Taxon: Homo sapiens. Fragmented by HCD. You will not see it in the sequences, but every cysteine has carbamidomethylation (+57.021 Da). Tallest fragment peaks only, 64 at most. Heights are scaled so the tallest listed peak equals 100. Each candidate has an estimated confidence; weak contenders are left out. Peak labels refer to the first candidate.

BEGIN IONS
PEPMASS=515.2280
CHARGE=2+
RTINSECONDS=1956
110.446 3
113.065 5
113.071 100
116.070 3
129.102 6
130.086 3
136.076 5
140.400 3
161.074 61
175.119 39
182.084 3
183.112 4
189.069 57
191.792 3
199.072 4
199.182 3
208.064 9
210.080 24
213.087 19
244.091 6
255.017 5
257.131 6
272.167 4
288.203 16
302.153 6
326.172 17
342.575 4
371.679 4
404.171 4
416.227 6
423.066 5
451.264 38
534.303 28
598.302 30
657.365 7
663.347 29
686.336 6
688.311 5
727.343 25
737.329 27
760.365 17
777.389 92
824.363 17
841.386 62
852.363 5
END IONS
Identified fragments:
  136.08 immonium Y
  161.07 a2
  175.12 y1
  189.07 b2
  244.09 int(NE)
  288.20 y2
  451.26 y3
  534.30 y4-CH4SO
  598.30 y4
  663.35 y5-CH4SO
  727.34 y5
  777.39 y6-CH4SO
  824.36 y6-NH3
  841.39 y6
Possible identities:
1) GMNEM[+15.9949]YLR | 0.99
Chemical formula: C42H68N12O14S2
Calculated monoisotopic mass: 1028.4419 Da
Mass error: -0.5 ppm
Intensity explained: 61%
Backbone bonds with an ion: 6 of 7
Taxon: Homo sapiens